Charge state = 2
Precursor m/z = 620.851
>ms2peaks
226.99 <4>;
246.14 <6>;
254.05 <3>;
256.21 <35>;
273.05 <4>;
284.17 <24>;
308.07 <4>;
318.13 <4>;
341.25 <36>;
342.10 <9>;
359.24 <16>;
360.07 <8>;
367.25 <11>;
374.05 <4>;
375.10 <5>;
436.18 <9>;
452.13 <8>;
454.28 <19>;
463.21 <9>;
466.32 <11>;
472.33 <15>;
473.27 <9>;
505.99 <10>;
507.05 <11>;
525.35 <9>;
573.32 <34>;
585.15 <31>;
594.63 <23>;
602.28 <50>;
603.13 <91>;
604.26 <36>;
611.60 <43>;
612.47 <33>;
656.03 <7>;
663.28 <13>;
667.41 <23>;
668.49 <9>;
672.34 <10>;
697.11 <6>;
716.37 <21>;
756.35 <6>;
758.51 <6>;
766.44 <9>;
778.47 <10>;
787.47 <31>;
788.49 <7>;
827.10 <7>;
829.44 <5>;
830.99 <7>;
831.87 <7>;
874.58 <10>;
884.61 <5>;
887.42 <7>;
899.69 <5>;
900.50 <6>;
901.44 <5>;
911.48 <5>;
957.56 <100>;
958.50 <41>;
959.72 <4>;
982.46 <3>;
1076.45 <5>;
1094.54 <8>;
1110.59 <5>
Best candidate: [Carbamidomethyl]-LIGLASYVGYK - 70%
Measured neutral mass: 1239.687 Da
Peak assignments:
y3: 367.25
y4: 466.32
y6: 716.37
y7: 787.47
y8: 900.50
y9: 957.56
b2: 284.17
b3: 341.25
b4: 454.28
b5: 525.35
b8: 874.58
b10: 1094.54
a2: 256.21
parent-18(2+): 611.60
y7 iso1: 788.49
y9 iso1: 958.50

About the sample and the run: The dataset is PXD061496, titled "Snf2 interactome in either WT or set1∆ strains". Sample origin: Saccharomyces cerevisiae. Recorded for this sample: material: Snf2-GFP affinity purification; extract: GFP nanobody pull-down, in-gel trypsin digest. Digested with trypsin. Data were collected on Orbitrap Fusion. Low-resolution MS/MS; allow 0.5 m/z on fragment masses.